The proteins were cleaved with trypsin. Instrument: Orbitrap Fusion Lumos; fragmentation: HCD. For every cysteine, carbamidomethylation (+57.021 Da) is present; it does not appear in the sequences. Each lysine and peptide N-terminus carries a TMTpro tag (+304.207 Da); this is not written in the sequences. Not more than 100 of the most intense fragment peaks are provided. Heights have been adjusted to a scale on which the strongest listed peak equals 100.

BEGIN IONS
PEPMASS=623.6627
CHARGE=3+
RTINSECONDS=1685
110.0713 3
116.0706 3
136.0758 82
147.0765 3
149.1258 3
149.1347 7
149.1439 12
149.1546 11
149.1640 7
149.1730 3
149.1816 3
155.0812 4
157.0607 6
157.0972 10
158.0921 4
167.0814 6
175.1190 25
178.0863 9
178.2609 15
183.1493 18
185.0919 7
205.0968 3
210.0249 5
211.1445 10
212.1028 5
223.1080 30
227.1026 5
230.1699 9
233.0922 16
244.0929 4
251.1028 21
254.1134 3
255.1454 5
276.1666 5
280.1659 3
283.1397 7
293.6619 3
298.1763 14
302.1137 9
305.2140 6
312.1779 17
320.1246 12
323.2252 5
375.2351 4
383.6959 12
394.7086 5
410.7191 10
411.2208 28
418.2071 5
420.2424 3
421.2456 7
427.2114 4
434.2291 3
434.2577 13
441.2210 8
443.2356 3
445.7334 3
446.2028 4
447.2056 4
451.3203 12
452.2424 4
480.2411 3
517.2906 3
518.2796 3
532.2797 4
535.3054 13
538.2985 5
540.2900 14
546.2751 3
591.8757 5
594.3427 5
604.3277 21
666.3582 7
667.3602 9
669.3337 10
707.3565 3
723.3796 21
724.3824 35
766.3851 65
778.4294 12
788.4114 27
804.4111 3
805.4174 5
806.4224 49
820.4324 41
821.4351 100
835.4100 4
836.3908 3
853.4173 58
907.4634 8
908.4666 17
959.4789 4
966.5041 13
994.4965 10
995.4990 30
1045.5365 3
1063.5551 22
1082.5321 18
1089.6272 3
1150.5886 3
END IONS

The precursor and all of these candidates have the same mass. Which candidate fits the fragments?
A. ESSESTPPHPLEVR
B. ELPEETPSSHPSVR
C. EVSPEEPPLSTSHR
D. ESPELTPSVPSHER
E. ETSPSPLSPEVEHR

E: ETSPSPLSPEVEHR. The b and y ion matches total 2 for A, 2 for B, 3 for C, 5 for D and 16 for E.

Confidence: 99%
Peak assignments: 766.39 y6; 853.42 y7; 806.42 b5; 788.41 b5-18; 175.12 y1; 1063.56 y9; 604.33 b3-18; 312.18 y2; 540.29 y4; 298.18 int(SPL); 966.50 y8; 535.31 b2; 434.26 b1; 383.70 y6^2+; 778.43 a5; 669.33 y5; 441.22 y3; 305.21 intact tag; 594.34 a3; 418.21 y7-18^2+; 532.28 y9^2+; 158.09 y1-17; 427.21 y7^2+; 835.41 y7-18; 836.39 y7-17; 280.17 int(SPL-18); 1150.59 y10; 110.07 immonium H; 1045.54 y9-18; 517.29 b2-18